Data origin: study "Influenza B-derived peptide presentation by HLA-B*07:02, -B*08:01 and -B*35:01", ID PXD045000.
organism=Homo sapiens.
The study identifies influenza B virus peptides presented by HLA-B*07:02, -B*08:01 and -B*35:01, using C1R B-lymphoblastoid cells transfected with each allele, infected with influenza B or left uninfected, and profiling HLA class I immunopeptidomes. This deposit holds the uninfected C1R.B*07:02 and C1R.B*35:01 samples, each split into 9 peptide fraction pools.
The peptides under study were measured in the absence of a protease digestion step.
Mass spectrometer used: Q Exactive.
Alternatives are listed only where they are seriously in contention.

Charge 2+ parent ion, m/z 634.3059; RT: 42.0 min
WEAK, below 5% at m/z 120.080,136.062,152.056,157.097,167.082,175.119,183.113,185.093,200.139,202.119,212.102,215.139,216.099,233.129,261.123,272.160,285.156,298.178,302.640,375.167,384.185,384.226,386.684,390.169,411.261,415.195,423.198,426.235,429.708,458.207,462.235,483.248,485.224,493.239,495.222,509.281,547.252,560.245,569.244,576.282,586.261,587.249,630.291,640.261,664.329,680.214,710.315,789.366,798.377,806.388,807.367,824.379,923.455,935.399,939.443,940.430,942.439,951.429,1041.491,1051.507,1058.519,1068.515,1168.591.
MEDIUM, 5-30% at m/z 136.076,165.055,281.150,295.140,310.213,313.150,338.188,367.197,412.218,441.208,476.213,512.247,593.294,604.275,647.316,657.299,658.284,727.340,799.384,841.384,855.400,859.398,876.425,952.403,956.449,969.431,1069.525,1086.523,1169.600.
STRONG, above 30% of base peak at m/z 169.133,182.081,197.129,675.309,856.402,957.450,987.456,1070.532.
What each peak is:
* 136.076 = immonium Y
* 182.081 = y1
* 233.129 = a2
* 261.123 = b2
* 281.150 = y2
* 295.140 = int PNT-18
* 313.150 = int PNT
* 375.167 = b3
* 384.185 = int QAPS
* 412.218 = int PSQV
* 415.195 = int NTQA
* 441.208 = int PNTQ
* 458.207 = b4-18
* 476.213 = b4
* 512.247 = int PNTQA
* 576.282 = a5
* 586.261 = b5-18
* 587.249 = b5-17
* 593.294 = y5
* 604.275 = b5
* 647.316 = a6
* 657.299 = b6-18
* 658.284 = b6-17
* 664.329 = y6
* 675.309 = b6
* 841.384 = b8-18
* 859.398 = b8
* 987.456 = b9
* 1068.515 = b10-18
* 1086.523 = b10
Peptide: YPNTQAPSQVY
Probability: 98%
PTMs: none; Chemical formula: C57H82N14O19; Theoretical neutral mass: 1266.5881 Da; Precursor error: +7.2 ppm; Matched intensity: 41%; Bond coverage: 8 of 10; Organism: Homo sapiens; Neutral mass: 1266.597 Da; Order not fixed by the main ion series: Y1-P2, P7-S8